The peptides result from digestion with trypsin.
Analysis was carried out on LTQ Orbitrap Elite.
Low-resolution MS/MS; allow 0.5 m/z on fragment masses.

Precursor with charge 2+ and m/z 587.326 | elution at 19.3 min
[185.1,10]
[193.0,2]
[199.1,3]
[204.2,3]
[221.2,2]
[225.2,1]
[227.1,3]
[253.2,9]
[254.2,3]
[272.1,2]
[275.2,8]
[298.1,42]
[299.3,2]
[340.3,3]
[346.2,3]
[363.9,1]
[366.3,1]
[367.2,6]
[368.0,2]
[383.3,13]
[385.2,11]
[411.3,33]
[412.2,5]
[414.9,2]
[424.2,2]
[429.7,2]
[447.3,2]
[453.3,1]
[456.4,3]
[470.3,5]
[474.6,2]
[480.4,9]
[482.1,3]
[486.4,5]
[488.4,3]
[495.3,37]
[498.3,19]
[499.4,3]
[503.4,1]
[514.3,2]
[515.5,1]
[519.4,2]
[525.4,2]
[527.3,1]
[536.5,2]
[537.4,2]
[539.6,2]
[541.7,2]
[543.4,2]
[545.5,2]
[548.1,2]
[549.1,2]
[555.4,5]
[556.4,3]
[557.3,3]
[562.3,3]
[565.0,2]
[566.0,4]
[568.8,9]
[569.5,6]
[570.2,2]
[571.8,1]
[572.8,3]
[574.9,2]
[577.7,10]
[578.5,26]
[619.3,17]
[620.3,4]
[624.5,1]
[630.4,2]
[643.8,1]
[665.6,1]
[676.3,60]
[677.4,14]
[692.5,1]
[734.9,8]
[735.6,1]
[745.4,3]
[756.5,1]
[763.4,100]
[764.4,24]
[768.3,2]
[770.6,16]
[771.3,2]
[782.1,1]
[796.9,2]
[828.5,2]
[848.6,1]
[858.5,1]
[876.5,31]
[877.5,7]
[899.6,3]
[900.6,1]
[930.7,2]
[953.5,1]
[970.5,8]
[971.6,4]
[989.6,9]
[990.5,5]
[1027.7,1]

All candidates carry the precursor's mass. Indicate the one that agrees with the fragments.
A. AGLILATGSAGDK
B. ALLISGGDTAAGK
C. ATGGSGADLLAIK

B.

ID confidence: secure
Fragment ions: b2 (185.1), y2 (204.2), y3 (275.2), b3 (298.1), y4 (346.2), a4 (383.3), b4 (411.3), b4 M+1 (412.2), a5 (470.3), b5-H2O (480.4), y11(2+) (495.3), b5 (498.3), b5 M+1 (499.4), b6-H2O (537.4), b6 (555.4), y6 (562.3), precursor-H2O(2+) (578.5), y7 (619.3), y7 M+1 (620.3), y8 (676.3), y8 M+1 (677.4), y9-H2O (745.4), y9 (763.4), y9 M+1 (764.4), b9 (828.5), y10 (876.5), y10 M+1 (877.5), b10 (899.6), b10 M+1 (900.6), b11 (970.5), y11 (989.6), y11 M+1 (990.5)